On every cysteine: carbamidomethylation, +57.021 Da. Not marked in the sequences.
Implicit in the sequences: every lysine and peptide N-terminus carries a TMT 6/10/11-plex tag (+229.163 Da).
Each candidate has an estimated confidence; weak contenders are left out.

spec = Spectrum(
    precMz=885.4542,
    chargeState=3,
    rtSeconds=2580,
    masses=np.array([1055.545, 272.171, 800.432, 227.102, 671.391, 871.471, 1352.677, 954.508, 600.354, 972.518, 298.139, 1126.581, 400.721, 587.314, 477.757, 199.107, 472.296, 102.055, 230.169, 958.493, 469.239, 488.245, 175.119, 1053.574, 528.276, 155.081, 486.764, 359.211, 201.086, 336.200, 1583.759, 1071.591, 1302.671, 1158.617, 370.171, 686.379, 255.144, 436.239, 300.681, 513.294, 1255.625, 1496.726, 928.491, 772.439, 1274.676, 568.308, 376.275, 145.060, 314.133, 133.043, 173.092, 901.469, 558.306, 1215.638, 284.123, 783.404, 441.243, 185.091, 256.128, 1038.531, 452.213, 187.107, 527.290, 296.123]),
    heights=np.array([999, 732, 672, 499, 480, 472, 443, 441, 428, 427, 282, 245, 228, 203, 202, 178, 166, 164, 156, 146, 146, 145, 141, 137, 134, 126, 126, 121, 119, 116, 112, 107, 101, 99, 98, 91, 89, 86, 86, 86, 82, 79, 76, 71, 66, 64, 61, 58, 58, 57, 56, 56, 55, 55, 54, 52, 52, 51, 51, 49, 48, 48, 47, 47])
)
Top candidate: ELQAEATVSGSPEAPGTNVVSEPR
How sure: probable, 95%
Other contenders: ELQAEATVSGSPEAPGNTVVSEPR, outside chance, 5%
The peaks leave doubt about the order of one residue pair.
Molecular formula: C109[13C]4H185N30[15N]O42; Calculated mass: 2653.3398 Da; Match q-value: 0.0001; From protein: UBX domain-containing protein 6 (UBXN6, Q9BZV1); Residues: 86-109; Species: Homo sapiens; Neutral mass: 2653.341 Da
Assigned peaks for the leading candidate:
* 175.119 = y1+ +R
* 272.171 = y2+ +P
* 488.245 = y4+ +SE
* 587.314 = y5+ +V
* 686.379 = y6+ +V
* 901.469 = y8+ +TN
* 958.493 = y9+ +G
* 1055.545 = y10+ +P
* 528.276 = y10++
* 1126.581 = y11+ +A
* 1255.625 = y12+ +E
* 1352.677 = y13+ +P
* 1496.726 = y15+ +GS
* 1583.759 = y16+ +S
* 359.211 = b1+ +E
* 472.296 = b2+ +L
* 600.354 = b3+ +Q
* 671.391 = b4+ +A
* 800.432 = b5+ +E
* 871.471 = b6+ +A
* 972.518 = b7+ +T
* 1071.591 = b8+ +V
* 1158.617 = b9+ +S
* 1215.638 = b10+ +G
* 1302.671 = b11+ +S
* 255.144 = y2-NH3+
* 783.404 = b5-NH3+
* 954.508 = b7-H2O+
* 1053.574 = b8-H2O+
* 772.439 = a5+
* 1274.676 = a11+
* 145.060 = int SG
* 155.081 = int PG
* 173.092 = int AT
* 185.091 = int SP
* 187.107 = int VS
* 199.107 = int PE-CO
* 201.086 = int AE
* 227.102 = int PE
* 256.128 = int PGT
* 296.123 = int SPE-H2O
* 298.139 = int PEA
* 314.133 = int SPE
* 370.171 = int PGTN
* 452.213 = int PEAPG
* 469.239 = int PGTNV
* 568.308 = int PGTNVV
* 102.055 = E immonium
* 230.169 = intact tag

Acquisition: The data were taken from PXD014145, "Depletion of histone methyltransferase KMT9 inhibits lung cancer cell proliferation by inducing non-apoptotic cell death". Organism(s): Homo sapiens. Protease for the digest: trypsin. Acquisition details: instrument Q Exactive, fragmentation HCD.